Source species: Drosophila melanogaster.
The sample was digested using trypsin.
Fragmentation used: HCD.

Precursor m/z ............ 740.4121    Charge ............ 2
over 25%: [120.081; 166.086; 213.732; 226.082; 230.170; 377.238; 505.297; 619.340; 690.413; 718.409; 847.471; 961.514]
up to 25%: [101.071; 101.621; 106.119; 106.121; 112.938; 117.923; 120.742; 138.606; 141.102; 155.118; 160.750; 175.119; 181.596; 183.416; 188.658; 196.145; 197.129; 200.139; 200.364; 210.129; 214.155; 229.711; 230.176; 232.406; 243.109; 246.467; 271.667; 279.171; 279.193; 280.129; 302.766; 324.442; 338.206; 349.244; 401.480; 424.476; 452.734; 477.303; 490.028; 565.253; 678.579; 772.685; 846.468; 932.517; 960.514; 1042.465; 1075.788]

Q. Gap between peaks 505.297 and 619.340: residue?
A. Taking the difference yields 114.043, in agreement with asparagine (N), residue mass 114.043.

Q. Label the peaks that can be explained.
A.
- y1 +F, 166.086
- y2 +I, 279.171
- b1 +[+229.1629]-F, 377.238
- b2 +Q, 505.297
- b3 +N, 619.340
- b4 +V, 718.409
- b5 +Q, 846.468
- b6 +N, 960.514
- a1, 349.244
- a2, 477.303
- a4, 690.413
- a6, 932.517
- immonium Q, 101.071
- immonium F, 120.081
- tag ion, 230.170

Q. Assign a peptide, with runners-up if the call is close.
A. [+229.1629]-FQNVQNIQIF
How sure: 99%

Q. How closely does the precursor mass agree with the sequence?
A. Calc. m/z 740.4115, error +0.8 ppm.

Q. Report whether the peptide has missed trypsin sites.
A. No.

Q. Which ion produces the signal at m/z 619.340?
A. At m/z 619.340: b3, corresponding to the first 3 residues (FQN), charge 1+.

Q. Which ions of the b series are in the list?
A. b1, b2, b3, b4, b5 and b6.